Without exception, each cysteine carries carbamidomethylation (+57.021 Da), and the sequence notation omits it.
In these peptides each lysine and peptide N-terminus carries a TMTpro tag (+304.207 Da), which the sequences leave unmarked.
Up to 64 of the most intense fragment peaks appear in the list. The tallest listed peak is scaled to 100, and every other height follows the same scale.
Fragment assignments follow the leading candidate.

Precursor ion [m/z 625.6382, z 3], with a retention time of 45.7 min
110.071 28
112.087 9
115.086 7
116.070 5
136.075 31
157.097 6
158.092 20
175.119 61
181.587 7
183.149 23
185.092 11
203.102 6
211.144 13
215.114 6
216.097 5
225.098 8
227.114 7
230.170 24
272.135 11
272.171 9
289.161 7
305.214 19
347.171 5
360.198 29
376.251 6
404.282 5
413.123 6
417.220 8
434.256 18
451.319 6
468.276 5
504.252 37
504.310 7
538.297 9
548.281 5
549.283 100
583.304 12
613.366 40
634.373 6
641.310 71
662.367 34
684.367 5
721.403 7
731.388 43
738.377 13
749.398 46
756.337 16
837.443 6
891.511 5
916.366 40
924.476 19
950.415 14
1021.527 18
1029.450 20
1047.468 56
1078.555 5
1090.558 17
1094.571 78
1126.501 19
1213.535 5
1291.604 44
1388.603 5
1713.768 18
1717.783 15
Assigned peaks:
175.119 → y1
289.161 → y2
417.220 → y3
504.252 → y4
641.310 → y5
756.337 → y6
916.366 → y7
1029.450 → y8
1126.501 → y9
1213.535 → y10
434.256 → b1
549.283 → b2
662.367 → b3
749.398 → b4
158.092 → y1-NH3
272.135 → y2-NH3
731.388 → b4-H2O
634.373 → a3
721.403 → a4
157.097 → int. SP-CO
183.149 → int. PI-CO
185.092 → int. SP
211.144 → int. PI
216.097 → int. SQ
225.098 → int. HS
413.123 → int. CDH
110.071 → imm(H)
112.087 → imm(R-NH3)
305.214 → cleaved tag
Match: EDLSPICDHSQNR, 0.99
Mods: only the fixed ones; Elemental formula: C70[13C]7H124N22[15N]2O28S; Intensity explained: 56%; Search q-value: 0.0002; Protein: Tyrosine-protein phosphatase non-receptor type 2 (Ptpn2, Q06180); Organism: Mus musculus; Stretches of unproven order: none

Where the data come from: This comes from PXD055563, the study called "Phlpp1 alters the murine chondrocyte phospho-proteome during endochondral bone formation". The sample analysed here came from Mus musculus. Sample details: material: chondrocytes; extract: total protein (unenriched); fraction: 01. The peptides come from proteins digested with trypsin. The instrument in this experiment was Orbitrap Fusion Lumos.